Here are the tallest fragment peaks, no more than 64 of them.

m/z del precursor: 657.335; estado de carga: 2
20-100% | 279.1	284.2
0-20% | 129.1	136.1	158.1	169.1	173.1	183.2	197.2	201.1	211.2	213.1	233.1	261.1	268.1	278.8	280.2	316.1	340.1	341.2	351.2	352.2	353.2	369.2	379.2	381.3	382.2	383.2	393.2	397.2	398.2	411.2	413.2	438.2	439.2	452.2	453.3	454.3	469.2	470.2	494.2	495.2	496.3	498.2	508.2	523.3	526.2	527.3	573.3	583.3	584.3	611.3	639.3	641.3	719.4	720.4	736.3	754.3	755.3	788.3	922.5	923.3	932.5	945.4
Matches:
#1 DPALPIEEGLPY [99%]
Modified residues: none | Elemental formula: C61H92N12O20 | Calculated mass: 1312.6551 Da | Cleavages seen: 7 of 11 | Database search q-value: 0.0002 | Stretches of unproven order: D1-P2, I6-E7, E8-G9, P11-Y12
Peak annotations: 136.1 -> imm Y | 213.1 -> b2 | 261.1 -> y2-H2O | 279.1 -> y2 | 284.2 -> b3 | 369.2 -> a4 | 379.2 -> b4-H2O | 397.2 -> b4 | 398.2 -> b4+i | 494.2 -> b5 | 736.3 -> b7 | 922.5 -> b9 | 923.3 -> b9+i

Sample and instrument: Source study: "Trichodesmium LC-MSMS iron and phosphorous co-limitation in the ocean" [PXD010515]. Taxonomy: Trichodesmium erythraeum IMS101. Conditions of this sample: strain: IMS101. Digestion protease: trypsin. Acquired on Orbitrap Fusion. Fragment tolerance: 0.5 m/z.